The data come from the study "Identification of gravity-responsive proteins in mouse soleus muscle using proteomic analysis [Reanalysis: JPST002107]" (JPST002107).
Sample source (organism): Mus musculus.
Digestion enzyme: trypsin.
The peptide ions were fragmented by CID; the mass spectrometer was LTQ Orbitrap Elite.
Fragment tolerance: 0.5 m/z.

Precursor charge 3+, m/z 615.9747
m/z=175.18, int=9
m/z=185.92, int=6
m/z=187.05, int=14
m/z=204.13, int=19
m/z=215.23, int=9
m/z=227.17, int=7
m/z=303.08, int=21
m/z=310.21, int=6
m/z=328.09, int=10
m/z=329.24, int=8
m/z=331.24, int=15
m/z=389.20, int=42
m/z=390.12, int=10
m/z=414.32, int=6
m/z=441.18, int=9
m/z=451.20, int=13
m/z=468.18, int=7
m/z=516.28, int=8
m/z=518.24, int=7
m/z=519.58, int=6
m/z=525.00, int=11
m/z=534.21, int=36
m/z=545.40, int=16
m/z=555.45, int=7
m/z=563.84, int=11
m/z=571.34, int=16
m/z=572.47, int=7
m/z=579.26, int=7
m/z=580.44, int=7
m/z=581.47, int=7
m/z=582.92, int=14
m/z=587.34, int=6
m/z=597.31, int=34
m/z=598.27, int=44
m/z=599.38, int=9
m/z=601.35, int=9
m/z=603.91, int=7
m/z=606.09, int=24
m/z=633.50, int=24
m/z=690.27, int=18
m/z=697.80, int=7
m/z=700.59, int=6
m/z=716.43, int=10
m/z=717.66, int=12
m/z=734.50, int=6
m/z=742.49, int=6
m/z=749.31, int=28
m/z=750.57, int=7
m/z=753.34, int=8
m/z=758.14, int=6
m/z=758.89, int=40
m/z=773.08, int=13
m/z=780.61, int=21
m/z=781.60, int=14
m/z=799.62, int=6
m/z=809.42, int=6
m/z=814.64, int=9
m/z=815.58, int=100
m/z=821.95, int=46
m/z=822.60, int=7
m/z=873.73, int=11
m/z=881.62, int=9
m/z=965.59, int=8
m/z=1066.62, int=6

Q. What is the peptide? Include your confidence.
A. [Carbamidomethyl]-C[Carbamidomethyl]LHPLASETFVSKDGK
Reliability: 85%
Could also be: something else (15%)

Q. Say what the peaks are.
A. y2-NH3 = 187.05, y2 = 204.13, a2 = 303.08, b2 = 331.24, y8^2+ = 441.18, b3 = 468.18, y5-H2O = 516.28, b9-H2O^2+ = 525.00, y5 = 534.21, b10-H2O^2+ = 598.27, y6 = 633.50, y13^2+ = 690.27, b12^2+ = 700.59, b6 = 749.31, y14^2+ = 758.89, y7 = 780.61, y7 13C = 781.60, b14^2+ = 821.95, y8 = 881.62, b8 = 965.59, b9 = 1066.62